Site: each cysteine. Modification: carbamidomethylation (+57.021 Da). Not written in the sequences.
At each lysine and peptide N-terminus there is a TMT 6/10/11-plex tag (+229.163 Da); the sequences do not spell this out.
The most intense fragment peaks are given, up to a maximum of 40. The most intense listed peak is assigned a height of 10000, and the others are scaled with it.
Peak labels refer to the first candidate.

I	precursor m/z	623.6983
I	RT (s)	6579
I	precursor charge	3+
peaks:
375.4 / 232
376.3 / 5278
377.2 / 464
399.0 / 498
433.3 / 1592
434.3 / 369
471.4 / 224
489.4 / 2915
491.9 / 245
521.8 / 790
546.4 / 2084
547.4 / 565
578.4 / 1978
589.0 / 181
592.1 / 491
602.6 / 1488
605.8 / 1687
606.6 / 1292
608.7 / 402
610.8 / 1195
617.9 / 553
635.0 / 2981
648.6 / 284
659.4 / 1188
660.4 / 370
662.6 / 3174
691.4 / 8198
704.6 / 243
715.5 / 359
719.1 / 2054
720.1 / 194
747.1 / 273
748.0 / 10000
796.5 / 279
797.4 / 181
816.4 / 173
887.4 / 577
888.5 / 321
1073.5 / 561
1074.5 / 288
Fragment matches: 376.3 -> y1; 377.2 -> y1 13C; 399.0 -> y5 2+; 433.3 -> y2; 434.3 -> y2 13C; 491.9 -> y6 2+; 546.4 -> y3; 547.4 -> y3 13C; 605.8 -> b8 2+; 659.4 -> y4; 660.4 -> y4 13C; 662.6 -> b9 2+; 719.1 -> b10 2+; 796.5 -> y5; 797.4 -> y5 13C; 816.4 -> b5; 887.4 -> b6; 888.5 -> b6 13C; 1073.5 -> b7; 1074.5 -> b7 13C
Peptide call: TAEWVAWHLLGK
Posterior probability: 0.99
Modified residues: only the fixed ones; Elemental formula: C84[13C]8H139N19[15N]2O20; Monoisotopic mass: 1868.0714 Da; Matched intensity: 39%; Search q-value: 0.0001; Protein match: Thioredoxin domain-containing protein 16 (Txndc16, Q7TN22); Precursor neutral mass: 1868.073 Da

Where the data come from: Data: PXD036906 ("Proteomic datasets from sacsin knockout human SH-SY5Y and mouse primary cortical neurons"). Source species: Mus musculus. Protein cleavage by trypsin. The technique used to fragment the peptides was CID. Expect fragment mass errors of up to 0.5 m/z.